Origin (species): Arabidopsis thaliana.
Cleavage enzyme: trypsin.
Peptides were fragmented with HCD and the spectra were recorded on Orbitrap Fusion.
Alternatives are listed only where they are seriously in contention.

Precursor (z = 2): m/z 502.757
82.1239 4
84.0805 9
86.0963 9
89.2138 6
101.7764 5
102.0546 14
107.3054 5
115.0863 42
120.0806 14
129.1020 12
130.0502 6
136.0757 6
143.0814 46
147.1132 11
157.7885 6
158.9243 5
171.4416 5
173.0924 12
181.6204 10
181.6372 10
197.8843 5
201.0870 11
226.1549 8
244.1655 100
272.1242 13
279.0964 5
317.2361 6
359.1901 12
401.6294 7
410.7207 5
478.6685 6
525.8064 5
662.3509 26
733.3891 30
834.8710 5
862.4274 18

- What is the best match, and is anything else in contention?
  AAEAGFVDPK
Est. probability: 0.99

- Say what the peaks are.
  84.0805 → immonium K-NH3
102.0546 → immonium E
115.0863 → a2+
120.0806 → immonium F
129.1020 → y1-H2O+
143.0814 → b2+
147.1132 → y1+
173.0924 → int AE-CO
201.0870 → int AE
226.1549 → y2-H2O+
244.1655 → y2+
272.1242 → b3+
359.1901 → y3+
662.3509 → y6+
733.3891 → y7+
862.4274 → y8+

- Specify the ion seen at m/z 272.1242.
  m/z 272.1242 represents b3+, namely the first 3 residues (AAE), charge 1+.

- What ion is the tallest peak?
  The peak at m/z 244.1655 is the ion y2+, which here means the last 2 residues (PK), charge 1+.

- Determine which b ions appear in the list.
  b2 and b3.